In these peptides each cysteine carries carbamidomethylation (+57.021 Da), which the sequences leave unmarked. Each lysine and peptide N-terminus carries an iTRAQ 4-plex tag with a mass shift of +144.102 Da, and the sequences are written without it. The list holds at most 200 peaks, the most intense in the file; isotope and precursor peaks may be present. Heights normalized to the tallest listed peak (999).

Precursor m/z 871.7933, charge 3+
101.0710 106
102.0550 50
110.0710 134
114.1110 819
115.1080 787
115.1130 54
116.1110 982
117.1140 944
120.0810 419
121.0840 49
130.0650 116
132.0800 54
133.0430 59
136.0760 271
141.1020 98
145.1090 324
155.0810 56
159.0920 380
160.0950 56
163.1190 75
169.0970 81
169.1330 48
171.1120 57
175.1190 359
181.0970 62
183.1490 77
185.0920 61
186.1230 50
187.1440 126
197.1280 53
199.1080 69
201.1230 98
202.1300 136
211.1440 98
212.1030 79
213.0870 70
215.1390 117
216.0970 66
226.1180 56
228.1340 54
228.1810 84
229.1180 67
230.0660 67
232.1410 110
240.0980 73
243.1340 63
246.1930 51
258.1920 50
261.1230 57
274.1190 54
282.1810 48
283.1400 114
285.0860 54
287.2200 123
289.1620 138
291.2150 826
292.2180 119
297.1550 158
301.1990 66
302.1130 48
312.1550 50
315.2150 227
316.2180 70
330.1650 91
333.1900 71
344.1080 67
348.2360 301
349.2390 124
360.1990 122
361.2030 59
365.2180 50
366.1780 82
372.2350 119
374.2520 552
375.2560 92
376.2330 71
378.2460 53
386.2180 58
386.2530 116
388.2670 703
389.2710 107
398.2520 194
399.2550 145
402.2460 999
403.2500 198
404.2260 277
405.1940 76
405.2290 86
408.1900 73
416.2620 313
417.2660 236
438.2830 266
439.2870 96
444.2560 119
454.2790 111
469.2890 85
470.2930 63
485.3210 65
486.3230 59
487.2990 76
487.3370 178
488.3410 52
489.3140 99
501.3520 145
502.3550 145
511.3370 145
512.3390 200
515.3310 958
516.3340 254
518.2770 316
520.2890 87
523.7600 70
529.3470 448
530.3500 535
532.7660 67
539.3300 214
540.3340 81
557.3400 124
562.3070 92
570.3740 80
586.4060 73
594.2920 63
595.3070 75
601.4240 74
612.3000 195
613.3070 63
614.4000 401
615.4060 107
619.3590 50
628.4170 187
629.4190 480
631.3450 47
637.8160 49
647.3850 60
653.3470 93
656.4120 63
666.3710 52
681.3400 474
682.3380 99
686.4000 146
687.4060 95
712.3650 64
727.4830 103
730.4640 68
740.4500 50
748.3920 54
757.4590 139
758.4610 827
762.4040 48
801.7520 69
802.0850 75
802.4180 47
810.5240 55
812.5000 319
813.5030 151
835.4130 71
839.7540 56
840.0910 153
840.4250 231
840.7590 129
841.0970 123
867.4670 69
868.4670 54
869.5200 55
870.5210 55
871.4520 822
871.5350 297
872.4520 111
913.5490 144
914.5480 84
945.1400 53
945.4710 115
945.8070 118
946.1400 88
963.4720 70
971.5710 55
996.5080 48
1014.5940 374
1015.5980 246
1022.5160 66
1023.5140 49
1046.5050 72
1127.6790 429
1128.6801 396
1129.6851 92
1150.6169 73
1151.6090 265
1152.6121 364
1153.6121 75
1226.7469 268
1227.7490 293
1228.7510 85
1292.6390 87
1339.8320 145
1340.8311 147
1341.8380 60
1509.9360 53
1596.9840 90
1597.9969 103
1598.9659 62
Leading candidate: MELYPGQTIDVILEGYSATPK
Certainty: confident
Other candidates: none
Explained intensity: 24% | Cleavages seen: 12 of 20
Labelled peaks: [(101.07, "immonium Q"), (102.06, "immonium E"), (114.11, "reporter"), (115.11, "reporter"), (115.11, "reporter"), (116.11, "reporter"), (117.11, "reporter"), (136.08, "immonium Y"), (145.11, "tag ion"), (186.12, "y(2)-NH3++"), (291.22, "y(1)"), (292.22, "y(1) isotope"), (388.27, "y(2)"), (389.27, "y(2) isotope"), (405.19, "b(2)"), (489.31, "y(3)"), (518.28, "b(3)"), (647.39, "y(5)"), (653.35, "a(4)"), (681.34, "b(4)"), (682.34, "b(4) isotope"), (835.41, "b(6)"), (867.47, "y(7)"), (868.47, "y(7) isotope"), (963.47, "b(7)"), (996.51, "y(8)"), (1046.51, "b(8)-H2O"), (1292.64, "b(10)")]

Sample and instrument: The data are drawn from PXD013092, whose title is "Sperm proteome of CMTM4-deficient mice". The sample is from Mus musculus. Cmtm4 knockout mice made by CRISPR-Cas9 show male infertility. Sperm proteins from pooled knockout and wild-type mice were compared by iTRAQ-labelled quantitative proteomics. Sample details: material: sperm; itraq mix: Cmtm4 knockout and wild type. Peptides were produced with trypsin as the protease. Which instrument? Q Exactive.